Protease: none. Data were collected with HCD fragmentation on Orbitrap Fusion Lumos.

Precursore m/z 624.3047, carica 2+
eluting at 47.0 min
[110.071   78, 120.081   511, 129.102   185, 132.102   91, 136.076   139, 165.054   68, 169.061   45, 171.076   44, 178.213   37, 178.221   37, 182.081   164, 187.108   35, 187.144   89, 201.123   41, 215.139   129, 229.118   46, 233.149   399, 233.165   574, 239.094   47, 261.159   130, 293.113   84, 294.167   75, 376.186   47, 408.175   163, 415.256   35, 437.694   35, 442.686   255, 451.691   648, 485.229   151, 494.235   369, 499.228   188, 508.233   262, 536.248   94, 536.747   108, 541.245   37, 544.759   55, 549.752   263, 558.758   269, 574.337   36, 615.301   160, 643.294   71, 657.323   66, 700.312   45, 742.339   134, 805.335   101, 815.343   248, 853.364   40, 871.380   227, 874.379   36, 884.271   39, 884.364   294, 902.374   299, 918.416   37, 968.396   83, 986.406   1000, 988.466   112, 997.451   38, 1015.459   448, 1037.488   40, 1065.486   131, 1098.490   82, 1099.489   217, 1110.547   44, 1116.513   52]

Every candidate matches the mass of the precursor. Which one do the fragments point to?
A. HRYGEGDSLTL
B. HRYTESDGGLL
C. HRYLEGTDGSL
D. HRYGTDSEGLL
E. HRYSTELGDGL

It's A: HRYGEGDSLTL. Totals of matched b and y ions: 14 for A, 5 for B, 5 for C, 6 for D and 5 for E.

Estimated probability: 99%
Peak annotations: Imm-H 110.071, y1 132.102, Imm-Y 136.076, int. SL 201.123, y2-H2O 215.139, y2 233.149, b2 294.167, b7²⁺ 408.175, y4-H2O 415.256, b8-H2O²⁺ 442.686, b8²⁺ 451.691, b9-H2O²⁺ 499.228, b9²⁺ 508.233, b10-H2O²⁺ 549.752, b10²⁺ 558.758, precursor-H2O²⁺ 615.301, b5 643.294, b6 700.312, b7 815.343, a8 874.379, b8-H2O 884.364, b8 902.374, b9-H2O 997.451, b9 1015.459, b10-H2O 1098.490, b10-NH3 1099.489, y10 1110.547, b10 1116.513